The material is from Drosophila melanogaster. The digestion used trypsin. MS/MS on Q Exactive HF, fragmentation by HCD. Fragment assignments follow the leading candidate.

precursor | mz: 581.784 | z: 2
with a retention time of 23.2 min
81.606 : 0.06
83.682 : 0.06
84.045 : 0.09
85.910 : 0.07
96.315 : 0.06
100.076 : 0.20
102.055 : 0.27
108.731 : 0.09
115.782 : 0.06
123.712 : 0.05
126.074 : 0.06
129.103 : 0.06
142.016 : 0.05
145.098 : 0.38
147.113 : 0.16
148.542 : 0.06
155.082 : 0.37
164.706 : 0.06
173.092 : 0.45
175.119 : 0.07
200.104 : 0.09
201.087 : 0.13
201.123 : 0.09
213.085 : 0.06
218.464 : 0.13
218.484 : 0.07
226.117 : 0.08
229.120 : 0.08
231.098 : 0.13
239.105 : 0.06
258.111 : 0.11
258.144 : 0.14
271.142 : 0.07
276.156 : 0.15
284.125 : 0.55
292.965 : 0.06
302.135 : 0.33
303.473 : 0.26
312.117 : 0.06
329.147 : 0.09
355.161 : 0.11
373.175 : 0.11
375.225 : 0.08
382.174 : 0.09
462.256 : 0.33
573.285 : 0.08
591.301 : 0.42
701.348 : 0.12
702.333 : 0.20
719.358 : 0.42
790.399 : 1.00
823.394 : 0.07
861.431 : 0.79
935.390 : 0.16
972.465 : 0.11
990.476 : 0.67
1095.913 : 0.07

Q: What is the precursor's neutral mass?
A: First m/z − 1.00728, then × 2: 1161.553 Da.

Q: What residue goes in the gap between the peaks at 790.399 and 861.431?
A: Difference 71.032, in line with alanine (A) (residue mass 71.037).

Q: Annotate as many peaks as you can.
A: y1 = 147.113, y2 = 276.156, y3 = 375.225, y4 = 462.256, y5 = 591.301, y6 = 719.358, y7 = 790.399, y8 = 861.431, y9 = 990.476, b2 = 173.092, b3 = 302.135, b4 = 373.175, y1-H2O = 129.103, y2-H2O = 258.144, y5-H2O = 573.285, y6-H2O = 701.348, y6-NH3 = 702.333, y9-H2O = 972.465, b2-H2O = 155.082, b3-H2O = 284.125, b4-H2O = 355.161, a2 = 145.098, AQ internal = 200.104, EA internal = 201.087, VE-CO internal = 201.123, TE-H2O internal = 213.085, VE internal = 229.120, TE internal = 231.098, QE internal = 258.111, AAQ internal = 271.142, AQE internal = 329.147, imm. E-H2O = 84.045, imm. E = 102.055

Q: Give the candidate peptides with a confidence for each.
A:
1) ATEAAQESVEK (confidence 0.99)

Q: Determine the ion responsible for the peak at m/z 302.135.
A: For m/z 302.135, the assignment is b3: the first 3 residues (ATE), charge 1+.

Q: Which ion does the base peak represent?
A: m/z 790.399, ion y7, the last 7 residues (AQESVEK), charge 1+.

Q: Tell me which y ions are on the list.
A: y1, y2, y3, y4, y5, y6, y7, y8 and y9.

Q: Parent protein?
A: Serine/threonine-protein phosphatase 4 regulatory subunit 2 (PPP4R2r, Q9W2U4), residues 480 to 490.